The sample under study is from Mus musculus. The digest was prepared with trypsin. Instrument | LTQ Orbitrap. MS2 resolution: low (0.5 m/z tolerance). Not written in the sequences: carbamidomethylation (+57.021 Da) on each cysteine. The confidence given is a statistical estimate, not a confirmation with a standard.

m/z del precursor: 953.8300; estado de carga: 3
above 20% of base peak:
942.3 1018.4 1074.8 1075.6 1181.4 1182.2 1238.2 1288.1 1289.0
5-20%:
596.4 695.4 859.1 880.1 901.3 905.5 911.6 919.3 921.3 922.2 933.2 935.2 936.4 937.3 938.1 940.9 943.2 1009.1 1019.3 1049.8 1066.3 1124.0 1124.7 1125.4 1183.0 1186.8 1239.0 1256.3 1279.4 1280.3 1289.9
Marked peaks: 880.1 y16²⁺; 1018.4 y18²⁺ +EM(+15.99); 1074.8 y19²⁺ +L; 1124.0 y20²⁺ +V; 1181.4 y21²⁺ +N; 1288.1 y23²⁺ +TL; 935.2 y26³⁺ +AGV; 1186.8 b23²⁺; 1009.1 y18-H2O²⁺; 596.4 b7-NH3; 921.3 b18-H2O²⁺
Plausible peptides:
1) GAGVTLNVLEM(+15.99)TADDLENALKTVINNK 90%
Elemental formula: C121H207N33O44S
Share of listed intensity explained: 38%
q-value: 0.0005